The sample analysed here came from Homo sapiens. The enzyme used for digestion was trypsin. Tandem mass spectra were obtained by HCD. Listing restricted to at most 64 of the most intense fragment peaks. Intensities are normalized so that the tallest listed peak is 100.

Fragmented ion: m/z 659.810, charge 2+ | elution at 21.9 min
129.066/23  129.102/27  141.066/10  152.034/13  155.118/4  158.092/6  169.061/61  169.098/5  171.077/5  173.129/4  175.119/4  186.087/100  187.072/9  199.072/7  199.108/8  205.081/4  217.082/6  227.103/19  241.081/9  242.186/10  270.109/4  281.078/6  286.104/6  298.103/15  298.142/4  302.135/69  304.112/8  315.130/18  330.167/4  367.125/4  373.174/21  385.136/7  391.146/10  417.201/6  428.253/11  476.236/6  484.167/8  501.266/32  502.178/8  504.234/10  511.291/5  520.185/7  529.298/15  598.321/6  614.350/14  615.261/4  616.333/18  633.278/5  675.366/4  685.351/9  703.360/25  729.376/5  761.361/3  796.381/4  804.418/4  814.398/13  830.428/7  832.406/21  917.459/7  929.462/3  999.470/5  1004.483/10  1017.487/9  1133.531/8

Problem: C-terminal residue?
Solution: That is glycine (G).

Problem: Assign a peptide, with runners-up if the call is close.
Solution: GQESSTDIKAPEG
ID confidence: 0.99

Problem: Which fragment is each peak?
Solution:
158.092,a2+
169.061,b2-NH3+
169.098,int(AP)
186.087,b2+
187.072,y2-H2O+
199.072,int(ES-H2O)
199.108,int(PE-CO)
205.081,y2+
217.082,int(ES)
227.103,int(PE)
242.186,int(IK)
286.104,int(ESS-H2O)
298.103,b3-NH3+
298.142,int(APE)
302.135,y3+
304.112,int(ESS)
315.130,b3+
330.167,int(TDI)
373.174,y4+
385.136,b4-NH3+
391.146,int(SSTD)
417.201,int(STDI)
428.253,int(DIKA)
501.266,y5+
614.350,y6+
729.376,y7+
830.428,y8+
917.459,y9+
999.470,b10-H2O+
1004.483,y10+
1017.487,b10+
1133.531,y11+